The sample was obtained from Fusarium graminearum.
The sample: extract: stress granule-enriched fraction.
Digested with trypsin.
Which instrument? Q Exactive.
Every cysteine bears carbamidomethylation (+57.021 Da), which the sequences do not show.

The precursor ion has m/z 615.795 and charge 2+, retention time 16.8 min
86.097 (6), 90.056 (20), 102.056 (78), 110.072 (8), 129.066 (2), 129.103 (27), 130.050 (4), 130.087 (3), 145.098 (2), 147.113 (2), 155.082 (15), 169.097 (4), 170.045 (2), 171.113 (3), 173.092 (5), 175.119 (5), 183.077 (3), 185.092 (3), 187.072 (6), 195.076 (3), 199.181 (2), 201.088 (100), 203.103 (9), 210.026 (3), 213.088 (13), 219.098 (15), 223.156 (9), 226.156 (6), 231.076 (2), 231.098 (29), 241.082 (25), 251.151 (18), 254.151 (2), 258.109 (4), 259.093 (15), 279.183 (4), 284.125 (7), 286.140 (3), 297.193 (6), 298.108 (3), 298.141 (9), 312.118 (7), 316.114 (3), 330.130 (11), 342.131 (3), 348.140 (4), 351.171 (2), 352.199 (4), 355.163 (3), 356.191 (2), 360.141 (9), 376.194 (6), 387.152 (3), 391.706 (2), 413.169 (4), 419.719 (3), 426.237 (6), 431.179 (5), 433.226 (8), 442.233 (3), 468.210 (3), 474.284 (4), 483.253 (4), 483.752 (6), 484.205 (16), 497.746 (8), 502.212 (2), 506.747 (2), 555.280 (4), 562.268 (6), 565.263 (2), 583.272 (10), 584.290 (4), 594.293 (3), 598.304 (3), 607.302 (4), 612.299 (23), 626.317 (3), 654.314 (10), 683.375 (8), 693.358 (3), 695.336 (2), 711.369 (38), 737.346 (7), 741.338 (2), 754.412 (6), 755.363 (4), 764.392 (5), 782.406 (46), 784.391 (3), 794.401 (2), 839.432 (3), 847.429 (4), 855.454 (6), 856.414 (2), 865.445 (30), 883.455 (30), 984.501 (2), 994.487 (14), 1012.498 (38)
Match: KPAEGEVATEEA (0.99)
Modifications: none
Elemental formula: C51H83N13O22
Backbone bonds with an ion: 10 of 11
Taxon: Gibberella zeae
Precursor neutral mass: 1229.575 Da
Annotated peaks: 90.056 [y1] | 102.056 [imm. E] | 145.098 [int(AT-CO)] | 155.082 [int(AT-H2O)] | 169.097 [int(PA)] | 171.113 [int(VA)] | 173.092 [int(AT)] | 187.072 [int(EG)] | 201.088 [y2-H2O] | 203.103 [int(TE-CO)] | 213.088 [int(TE-H2O)] | 219.098 [y2] | 226.156 [b2] | 231.098 [int(TE)] | 241.082 [int(EE-H2O)] | 258.109 [int(AEG)] | 259.093 [int(EE)] | 279.183 [b3-H2O] | 286.140 [int(GEV)] | 297.193 [b3] | 298.141 [b6-NH3++] | 316.114 [int(EGE)] | 330.130 [y3-H2O] | 342.131 [int(TEE-H2O)] | 348.140 [y3] | 355.163 [int(PAEG)] | 356.191 [b7++] | 360.141 [int(TEE)] | 387.152 [int(AEGE)] | 391.706 [b8++] | 426.237 [b4] | 431.179 [y4-H2O] | 433.226 [b9-H2O++] | 442.233 [b9++] | 483.253 [b5] | 484.205 [int(PAEGE)] | 497.746 [b10-H2O++] | 502.212 [y5-H2O] | 506.747 [b10++] | 562.268 [b11-H2O++] | 583.272 [int(PAEGEV)] | 594.293 [b6-H2O] | 612.299 [b6] | 683.375 [a7] | 693.358 [b7-H2O] | 711.369 [b7] | 754.412 [a8] | 764.392 [b8-H2O] | 782.406 [b8] | 855.454 [a9] | 865.445 [b9-H2O] | 883.455 [b9] | 984.501 [a10] | 994.487 [b10-H2O] | 1012.498 [b10]